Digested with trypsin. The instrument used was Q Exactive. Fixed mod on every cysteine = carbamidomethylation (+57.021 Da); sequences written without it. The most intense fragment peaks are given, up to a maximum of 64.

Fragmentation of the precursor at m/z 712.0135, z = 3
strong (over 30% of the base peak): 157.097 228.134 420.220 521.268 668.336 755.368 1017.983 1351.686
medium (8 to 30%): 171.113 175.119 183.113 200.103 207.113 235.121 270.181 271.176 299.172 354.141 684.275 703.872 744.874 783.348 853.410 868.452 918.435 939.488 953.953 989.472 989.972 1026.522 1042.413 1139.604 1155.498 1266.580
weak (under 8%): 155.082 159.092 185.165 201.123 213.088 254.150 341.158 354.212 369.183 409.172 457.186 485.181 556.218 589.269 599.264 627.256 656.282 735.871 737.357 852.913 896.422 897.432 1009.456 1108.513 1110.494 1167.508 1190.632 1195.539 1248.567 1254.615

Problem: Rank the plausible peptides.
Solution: VGAAMSEHPDISAISFTGSTR [almost certain]

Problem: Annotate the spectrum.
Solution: 157.097 (b2), 175.119 (y1), 183.113 (int(IS-H2O)), 200.103 (int(GAA)), 201.123 (int(IS)), 213.088 (int(PD)), 228.134 (b3), 235.121 (int(HP)), 271.176 (a4), 299.172 (b4), 354.141 (int(SEH)), 369.183 (y7-H2O++), 420.220 (y4), 485.181 (int(MSEH)), 521.268 (y5), 589.269 (b12-H2O++), 668.336 (y6), 735.871 (y14-H2O++), 737.357 (y7-H2O), 744.874 (y14++), 755.368 (y7), 783.348 (b8), 852.913 (y16++), 853.410 (y16++ 13C), 868.452 (y8), 918.435 (y17++), 939.488 (y9), 953.953 (y18++), 989.472 (y19++), 989.972 (y19++ 13C), 1017.983 (y20++), 1026.522 (y10), 1108.513 (b11), 1139.604 (y11), 1195.539 (b12), 1248.567 (b13-H2O), 1266.580 (b13), 1351.686 (y13)

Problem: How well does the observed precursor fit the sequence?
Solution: m/z calculated: 712.0126. Resulting error: +1.2 ppm.

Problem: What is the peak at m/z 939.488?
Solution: Peak m/z 939.488 -> y9: the last 9 residues (AISFTGSTR), charge 1+.

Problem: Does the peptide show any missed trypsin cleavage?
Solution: No.

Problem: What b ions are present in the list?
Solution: b2, b3, b4, b8, b11, b12 and b13.